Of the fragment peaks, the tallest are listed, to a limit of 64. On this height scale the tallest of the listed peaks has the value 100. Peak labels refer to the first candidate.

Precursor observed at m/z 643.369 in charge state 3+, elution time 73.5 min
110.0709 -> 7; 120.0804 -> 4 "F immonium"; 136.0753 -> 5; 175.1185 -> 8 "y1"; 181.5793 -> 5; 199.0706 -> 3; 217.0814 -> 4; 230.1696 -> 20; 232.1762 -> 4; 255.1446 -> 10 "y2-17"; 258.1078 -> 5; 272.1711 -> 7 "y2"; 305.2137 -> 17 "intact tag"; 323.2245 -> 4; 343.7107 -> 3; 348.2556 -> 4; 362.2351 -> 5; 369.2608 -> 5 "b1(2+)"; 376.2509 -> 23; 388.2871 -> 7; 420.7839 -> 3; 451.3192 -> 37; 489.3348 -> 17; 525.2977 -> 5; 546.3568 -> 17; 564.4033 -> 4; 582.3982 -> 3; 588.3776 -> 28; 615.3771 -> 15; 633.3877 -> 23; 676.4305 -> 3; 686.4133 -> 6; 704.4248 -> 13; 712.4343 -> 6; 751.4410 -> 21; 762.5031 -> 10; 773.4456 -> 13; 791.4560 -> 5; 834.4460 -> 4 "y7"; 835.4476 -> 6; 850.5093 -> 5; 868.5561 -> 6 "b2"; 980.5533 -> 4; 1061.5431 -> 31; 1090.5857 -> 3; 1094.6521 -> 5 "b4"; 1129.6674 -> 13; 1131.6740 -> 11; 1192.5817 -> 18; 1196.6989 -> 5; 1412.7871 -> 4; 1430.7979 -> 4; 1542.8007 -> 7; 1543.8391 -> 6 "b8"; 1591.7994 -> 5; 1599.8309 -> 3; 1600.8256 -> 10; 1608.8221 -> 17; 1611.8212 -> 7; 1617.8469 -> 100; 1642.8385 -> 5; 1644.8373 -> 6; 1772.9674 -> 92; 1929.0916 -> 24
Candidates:
- (tmtpro)-K(tmtpro)MPETFSNLPR | good
Modifications: a TMTpro tag on the N-terminus and a TMTpro tag on K1
Chemical formula: C74[13C]14H144N18[15N]4O23S
Share of listed intensity explained: 9%
Cleavages seen: 6 of 10
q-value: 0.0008
Taxon: Mus musculus
Neutral mass: 1927.085 Da

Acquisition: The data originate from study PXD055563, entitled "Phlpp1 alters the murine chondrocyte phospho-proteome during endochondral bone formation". This sample is of Mus musculus origin. Recorded for this sample: material: chondrocytes; extract: total protein (unenriched); fraction: 02. Proteins were subjected to digestion with trypsin. The spectra were recorded on Orbitrap Fusion Lumos.